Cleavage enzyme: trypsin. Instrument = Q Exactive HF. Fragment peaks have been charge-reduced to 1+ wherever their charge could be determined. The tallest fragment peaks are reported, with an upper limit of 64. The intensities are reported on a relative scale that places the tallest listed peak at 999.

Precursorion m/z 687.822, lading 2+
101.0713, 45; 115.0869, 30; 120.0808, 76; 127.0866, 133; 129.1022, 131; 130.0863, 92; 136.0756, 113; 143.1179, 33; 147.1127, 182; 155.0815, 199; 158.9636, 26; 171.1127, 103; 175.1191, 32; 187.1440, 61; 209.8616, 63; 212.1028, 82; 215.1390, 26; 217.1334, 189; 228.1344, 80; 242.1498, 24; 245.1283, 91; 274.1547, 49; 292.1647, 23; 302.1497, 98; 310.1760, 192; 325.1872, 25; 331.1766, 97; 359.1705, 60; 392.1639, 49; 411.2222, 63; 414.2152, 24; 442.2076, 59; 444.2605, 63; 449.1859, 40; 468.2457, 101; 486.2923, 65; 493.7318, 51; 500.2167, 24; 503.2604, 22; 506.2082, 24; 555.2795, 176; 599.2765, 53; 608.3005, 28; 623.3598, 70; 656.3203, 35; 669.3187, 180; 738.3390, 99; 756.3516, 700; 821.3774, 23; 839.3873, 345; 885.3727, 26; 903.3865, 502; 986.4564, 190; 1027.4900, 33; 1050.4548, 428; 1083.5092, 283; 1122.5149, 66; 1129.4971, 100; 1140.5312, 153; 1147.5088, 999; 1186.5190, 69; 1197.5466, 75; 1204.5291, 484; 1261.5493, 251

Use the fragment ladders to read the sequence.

Neutral precursor mass: 1373.629 Da, from m/z 687.822 at charge 2+.

y series, read from the C-terminus, beginning at water plus a proton (19.018):
y1 147.1127: +128.0949 = K
y2 310.1760: +163.0633 = Y
y3 411.2222: +101.0462 = T
y4 468.2457: +57.0235 = G
y5 555.2795: +87.0338 = S
y6 669.3187: +114.0392 = N
y7 756.3516: +87.0329 = S
y8 903.3865: +147.0349 = M(+15.99)
y9 1050.4548: +147.0683 = F
y10 1147.5088: +97.0540 = P
y11 1204.5291: +57.0203 = G
y12 1261.5493: +57.0202 = G
Whole peptide (MH+) minus the last y ion: 113.09 = L/I

b fragments, read from the N-terminus, starting with one proton (1.007):
b2 171.1127: +170.1054 = a gap (could be A + V, or G + L/I, in either order)
b3 228.1344: +57.0217 = G
b4 325.1872: +97.0528 = P

The matching peptide is LGGPFM(ox)SNSGTYK; 1373.629 Da is its calculated mass. The ladders do not distinguish L from I.

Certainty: 0.99
Assignments:
m/z 1147.5088: y10
m/z 756.3516: y7
m/z 903.3865: y8
m/z 1204.5291: y11
m/z 1050.4548: y9
m/z 839.3873: y8-CH4SO
m/z 1083.5092: y10-CH4SO
m/z 1261.5493: y12
m/z 155.0815: int(GP)
m/z 310.1760: y2
m/z 986.4564: y9-CH4SO
m/z 217.1334: int(PF-CO)
m/z 147.1127: y1
m/z 669.3187: y6
m/z 555.2795: y5
m/z 1140.5312: y11-CH4SO
m/z 127.0866: int(GP-CO)
m/z 129.1022: y1-H2O
m/z 136.0756: imm(Y)
m/z 171.1127: b2
m/z 468.2457: y4
m/z 1129.4971: y10-H2O
m/z 738.3390: y7-H2O
m/z 302.1497: int(GPF)
m/z 130.0863: y1-NH3
m/z 245.1283: int(PF)
m/z 212.1028: int(GGP)
m/z 228.1344: b3
m/z 120.0808: imm(F)
m/z 1197.5466: y12-CH4SO
m/z 1186.5190: y11-H2O
m/z 411.2222: y3
m/z 359.1705: int(GGPF)
m/z 392.1639: int(PFM(ox))
m/z 449.1859: int(GPFM(ox))
m/z 143.1179: a2
m/z 885.3727: y8-H2O
m/z 325.1872: b4
m/z 292.1647: y2-H2O